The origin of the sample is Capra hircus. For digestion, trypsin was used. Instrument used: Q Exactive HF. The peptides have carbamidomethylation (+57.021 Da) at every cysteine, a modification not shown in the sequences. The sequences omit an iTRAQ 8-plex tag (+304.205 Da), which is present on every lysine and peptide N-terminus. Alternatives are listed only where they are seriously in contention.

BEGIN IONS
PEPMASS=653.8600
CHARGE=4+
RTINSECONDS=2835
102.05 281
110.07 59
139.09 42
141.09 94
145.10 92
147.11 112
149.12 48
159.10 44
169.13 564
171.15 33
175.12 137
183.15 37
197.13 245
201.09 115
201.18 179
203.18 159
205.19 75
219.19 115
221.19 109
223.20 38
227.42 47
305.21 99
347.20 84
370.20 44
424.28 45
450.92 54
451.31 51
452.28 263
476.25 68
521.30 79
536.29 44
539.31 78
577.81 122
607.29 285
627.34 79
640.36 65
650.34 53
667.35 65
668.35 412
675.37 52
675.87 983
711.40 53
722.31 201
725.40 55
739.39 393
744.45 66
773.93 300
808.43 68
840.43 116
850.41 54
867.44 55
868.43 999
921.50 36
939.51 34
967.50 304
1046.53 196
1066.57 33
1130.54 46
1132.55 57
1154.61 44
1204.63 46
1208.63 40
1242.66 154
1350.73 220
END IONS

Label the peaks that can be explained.
* 175.12 = y1
* 347.20 = y3
* 476.25 = y4
* 607.29 = y5
* 722.31 = y6
* 1154.61 = y7
* 577.81 = y7++
* 627.34 = y8++
* 1350.73 = y9
* 675.87 = y9++
* 450.92 = y9+++
* 725.40 = y10++
* 773.93 = y11++
* 452.28 = b1
* 539.31 = b2
* 668.35 = b3
* 739.39 = b4
* 868.43 = b5
* 967.50 = b6
* 1066.57 = b7
* 667.35 = y9-NH3++
* 521.30 = b2-H2O
* 650.34 = b3-H2O
* 424.28 = a1
* 640.36 = a3
* 711.40 = a4
* 840.43 = a5
* 169.13 = int VP-CO
* 197.13 = int VP
* 201.09 = int EA
* 744.45 = int PVKD
* 102.05 = immonium E

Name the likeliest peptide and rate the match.
FSEAEVVPVPVKDMETAR (very high, 99%)

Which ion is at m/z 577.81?
It is y7++ at m/z 577.81: the last 7 residues (KDMETAR), charge 2+.

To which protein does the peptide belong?
Microtubule-associated protein (MAP4, A0A452EJF0), residues 530 to 547.

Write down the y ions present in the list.
y1, y3, y4, y5, y6, y7, y8, y9, y10 and y11.